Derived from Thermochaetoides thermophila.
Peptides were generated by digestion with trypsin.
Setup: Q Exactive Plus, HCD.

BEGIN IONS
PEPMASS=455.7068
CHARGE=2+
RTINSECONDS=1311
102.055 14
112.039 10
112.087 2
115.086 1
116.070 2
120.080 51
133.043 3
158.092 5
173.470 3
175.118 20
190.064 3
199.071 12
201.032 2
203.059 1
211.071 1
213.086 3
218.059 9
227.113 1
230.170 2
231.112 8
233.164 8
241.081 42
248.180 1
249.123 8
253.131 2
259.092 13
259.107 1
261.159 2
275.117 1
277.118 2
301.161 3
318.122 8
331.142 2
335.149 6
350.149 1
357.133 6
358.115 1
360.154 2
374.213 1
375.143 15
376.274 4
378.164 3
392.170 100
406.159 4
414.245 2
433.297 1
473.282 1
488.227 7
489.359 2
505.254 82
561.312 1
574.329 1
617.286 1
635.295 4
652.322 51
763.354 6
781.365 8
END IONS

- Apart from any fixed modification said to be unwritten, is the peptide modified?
  Yes (acetylation on the N-terminus and carbamidomethylation on C6).

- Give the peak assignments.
  392.17 (y3), 505.25 (y4), 652.32 (y5), 120.08 (immonium F), 241.08 (b2-18), 175.12 (y1), 375.14 (y3-17), 102.06 (a1), 259.09 (b2), 218.06 (int(GC[Carbamidomethyl])), 318.12 (y2-17), 781.37 (y6), 233.16 (int(FL-28)), 249.12 (int(EF-28)), 488.23 (y4-17), 335.15 (y2), 763.35 (y6-18), 158.09 (y1-17), 406.16 (b3), 635.30 (y5-17), 378.16 (a3), 133.04 (immonium C(cam)), 190.06 (int(GC[Carbamidomethyl]-28)), 253.13 (y4^2), 277.12 (int(EF)), 112.09 (immonium R-17), 261.16 (int(FL)), 331.14 (int(LGC[Carbamidomethyl])), 259.11 (int(EF-18))

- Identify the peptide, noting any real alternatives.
  [Acetyl]-SEFLGC[Carbamidomethyl]R
Confidence: 0.99

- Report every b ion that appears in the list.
  b2 and b3.

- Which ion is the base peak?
  The signal at m/z 392.170 corresponds to y3, namely the last 3 residues (GCR), charge 1+.